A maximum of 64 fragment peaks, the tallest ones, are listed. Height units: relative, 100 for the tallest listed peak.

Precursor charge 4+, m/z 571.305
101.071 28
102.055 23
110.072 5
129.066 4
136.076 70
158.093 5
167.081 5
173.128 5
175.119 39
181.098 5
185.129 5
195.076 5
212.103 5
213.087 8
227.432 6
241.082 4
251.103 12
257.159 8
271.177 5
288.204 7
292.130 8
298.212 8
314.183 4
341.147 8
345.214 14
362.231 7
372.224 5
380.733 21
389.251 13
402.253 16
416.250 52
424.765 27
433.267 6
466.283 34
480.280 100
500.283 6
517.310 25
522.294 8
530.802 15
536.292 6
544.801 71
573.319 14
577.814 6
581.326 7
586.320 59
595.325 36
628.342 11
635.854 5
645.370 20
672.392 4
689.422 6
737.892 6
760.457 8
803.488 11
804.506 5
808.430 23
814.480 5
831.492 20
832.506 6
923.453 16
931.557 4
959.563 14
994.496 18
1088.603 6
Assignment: (itraq8)-RVEAAQETVADYQQTIR, 99%
PTMs: an iTRAQ 8-plex tag on the N-terminus
Explained intensity: 75%
Cleavages seen: 14 of 16
Source protein: Dynactin subunit 1 (DCTN1, A0A8C2REF9)
Protein positions: 502-518
Taxon: Capra hircus
Neutral mass: 2281.191 Da
Ion assignments: b6²⁺ 480.280, b7²⁺ 544.801, imm. Y 136.076, b8-H2O²⁺ 586.320, b5²⁺ 416.250, y1 175.119, b8²⁺ 595.325, imm. Q 101.071, y4 517.310, y6 808.430, imm. E 102.055, b4²⁺ 380.733, y5 645.370, b5 831.492, y8 994.496, y7 923.453, b6 959.563, b3²⁺ 345.214, y3 389.251, y5-NH3 628.342, b4 760.457, internal-YQ 292.130, y2 288.204, b11²⁺ 737.892, y4-NH3 500.283, b3 689.422, b7-NH3²⁺ 536.292, b7 1088.603, y1-NH3 158.093, b5-NH3 814.480, y3-NH3 372.224, b9-H2O²⁺ 635.854, y2-NH3 271.177, y5-H2O²⁺ 314.183, b3-NH3 672.392, a6 931.557

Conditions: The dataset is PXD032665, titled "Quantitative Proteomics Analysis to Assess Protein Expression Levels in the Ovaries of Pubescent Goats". The sample analysed here came from Capra hircus. Recorded for this sample: strain: Anhui white goat; material: ovary; itraq mix: prepubertal and pubertal ovaries. enzyme=trypsin. Note that the instrument was Q Exactive HF.